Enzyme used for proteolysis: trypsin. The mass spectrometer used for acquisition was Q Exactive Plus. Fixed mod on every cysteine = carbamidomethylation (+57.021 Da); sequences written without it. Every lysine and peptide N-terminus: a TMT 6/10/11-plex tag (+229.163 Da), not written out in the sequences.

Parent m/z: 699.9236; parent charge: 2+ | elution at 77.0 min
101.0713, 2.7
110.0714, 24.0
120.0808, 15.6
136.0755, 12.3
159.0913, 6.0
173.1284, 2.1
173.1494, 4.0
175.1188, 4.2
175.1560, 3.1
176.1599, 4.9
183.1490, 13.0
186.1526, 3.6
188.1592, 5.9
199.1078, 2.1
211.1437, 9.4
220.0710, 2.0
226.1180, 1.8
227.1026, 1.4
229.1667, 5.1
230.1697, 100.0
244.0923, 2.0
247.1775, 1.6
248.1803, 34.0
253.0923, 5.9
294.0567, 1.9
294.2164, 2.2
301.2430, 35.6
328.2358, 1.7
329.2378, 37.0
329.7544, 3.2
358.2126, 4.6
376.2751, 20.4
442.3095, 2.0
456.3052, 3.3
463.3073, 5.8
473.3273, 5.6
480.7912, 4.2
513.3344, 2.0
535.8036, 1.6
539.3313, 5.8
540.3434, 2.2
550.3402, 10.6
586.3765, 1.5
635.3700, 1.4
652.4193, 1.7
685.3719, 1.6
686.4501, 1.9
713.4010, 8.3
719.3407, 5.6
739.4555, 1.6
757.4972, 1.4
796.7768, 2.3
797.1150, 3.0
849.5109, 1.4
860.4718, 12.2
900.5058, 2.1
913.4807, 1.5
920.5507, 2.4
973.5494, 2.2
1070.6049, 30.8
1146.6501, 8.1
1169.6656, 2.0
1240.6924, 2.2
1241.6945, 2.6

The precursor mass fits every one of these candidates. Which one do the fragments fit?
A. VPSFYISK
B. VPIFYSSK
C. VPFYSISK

The peptide is VPIFYSSK (B).

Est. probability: 99%
Peak annotations: imm(F) 120.0808; imm(Y) 136.0755; intact tag 230.1697; a1 301.2430; b1 329.2378; int. PIF 358.2126; y1 376.2751; y2 463.3073; y7++ 535.8036; y3 550.3402; b4 686.4501; y4 713.4010; b5 849.5109; y5 860.4718; y6 973.5494; y7 1070.6049